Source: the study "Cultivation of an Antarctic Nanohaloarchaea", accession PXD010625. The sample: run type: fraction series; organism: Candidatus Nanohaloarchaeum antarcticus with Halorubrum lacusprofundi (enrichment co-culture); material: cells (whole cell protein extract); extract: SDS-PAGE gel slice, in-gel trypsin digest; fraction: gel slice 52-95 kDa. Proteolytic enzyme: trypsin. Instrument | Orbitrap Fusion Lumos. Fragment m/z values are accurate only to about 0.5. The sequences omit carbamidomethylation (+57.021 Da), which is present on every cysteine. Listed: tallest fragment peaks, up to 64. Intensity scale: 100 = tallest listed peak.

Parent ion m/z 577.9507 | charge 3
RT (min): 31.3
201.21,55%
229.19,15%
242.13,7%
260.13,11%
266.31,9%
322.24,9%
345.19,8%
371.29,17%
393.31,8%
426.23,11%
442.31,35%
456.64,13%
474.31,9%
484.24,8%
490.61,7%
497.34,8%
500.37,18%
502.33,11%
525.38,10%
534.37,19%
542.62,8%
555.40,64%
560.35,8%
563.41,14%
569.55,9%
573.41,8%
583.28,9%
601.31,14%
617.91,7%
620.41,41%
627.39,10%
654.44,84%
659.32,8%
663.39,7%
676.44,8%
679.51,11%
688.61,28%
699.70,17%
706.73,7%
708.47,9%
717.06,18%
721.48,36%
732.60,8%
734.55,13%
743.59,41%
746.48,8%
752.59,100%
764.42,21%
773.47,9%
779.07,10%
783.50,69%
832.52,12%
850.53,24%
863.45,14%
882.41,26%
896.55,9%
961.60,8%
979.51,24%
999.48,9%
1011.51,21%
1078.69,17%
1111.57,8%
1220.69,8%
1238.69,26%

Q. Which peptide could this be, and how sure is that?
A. DIAGHCVEETGGLFVK
Conf.: confident

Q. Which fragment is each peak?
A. y3 at 393.31; y5 at 563.41; y6 at 620.41; y7 at 721.48; y8 at 850.53; y9 at 979.51; y9++ at 490.61; y10 at 1078.69; y11 at 1238.69; y12++ at 688.61; y13++ at 717.06; y14++ at 752.59; b2 at 229.19; b6 at 654.44; b8 at 882.41; b9 at 1011.51; y8-H2O at 832.52; y9-H2O at 961.60; y11-H2O at 1220.69; y12-H2O++ at 679.51; b9-H2O++ at 497.34; a2 at 201.21; y14-H2O++ or b14++ at 743.59

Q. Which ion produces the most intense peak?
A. The peak at m/z 752.59 comes from y14++, that is, the last 14 residues (AGHCVEETGGLFVK), charge 2+.

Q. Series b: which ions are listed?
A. b2, b6, b8 and b9.

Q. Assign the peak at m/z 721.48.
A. That peak, m/z 721.48, is y7: the last 7 residues (TGGLFVK), charge 1+.

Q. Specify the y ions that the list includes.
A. y3, y5, y6, y7, y8, y9, y10, y11, y12, y13 and y14.